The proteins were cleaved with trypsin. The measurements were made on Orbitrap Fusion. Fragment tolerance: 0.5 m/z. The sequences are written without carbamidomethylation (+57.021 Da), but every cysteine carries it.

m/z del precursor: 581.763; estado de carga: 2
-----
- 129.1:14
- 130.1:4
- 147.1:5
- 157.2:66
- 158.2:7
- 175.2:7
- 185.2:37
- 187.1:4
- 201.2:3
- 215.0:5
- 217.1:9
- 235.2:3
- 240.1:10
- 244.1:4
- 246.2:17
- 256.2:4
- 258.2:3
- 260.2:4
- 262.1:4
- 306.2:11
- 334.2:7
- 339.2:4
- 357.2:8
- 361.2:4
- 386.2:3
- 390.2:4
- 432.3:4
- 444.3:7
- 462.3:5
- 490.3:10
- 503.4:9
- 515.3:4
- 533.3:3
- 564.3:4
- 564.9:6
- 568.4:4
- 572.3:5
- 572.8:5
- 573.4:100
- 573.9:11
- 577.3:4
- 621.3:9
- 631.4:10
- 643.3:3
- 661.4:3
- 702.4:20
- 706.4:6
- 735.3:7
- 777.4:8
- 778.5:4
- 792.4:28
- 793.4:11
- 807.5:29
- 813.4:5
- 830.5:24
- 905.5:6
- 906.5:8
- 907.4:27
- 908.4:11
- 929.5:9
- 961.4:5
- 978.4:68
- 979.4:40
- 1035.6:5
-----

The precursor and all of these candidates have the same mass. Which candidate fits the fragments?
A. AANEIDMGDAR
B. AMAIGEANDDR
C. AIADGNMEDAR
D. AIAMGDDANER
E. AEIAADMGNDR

Candidate C: AIADGNMEDAR. Compare the matched b and y ions: 6 for A, 3 for B, 11 for C, 6 for D and 4 for E.

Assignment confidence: 99%
Ions assigned: y1 (175.2), y2 (246.2), y3 (361.2), y4 (490.3), y5 (621.3), y6 (735.3), y7 (792.4), y8 (907.4), y9 (978.4), b2 (185.2), b3 (256.2), y9-NH3 (961.4), a2 or y1-H2O (157.2), prec-H2O^2 (572.8), y7 M+1 (793.4), y8 M+1 (908.4), y9 M+1 (979.4)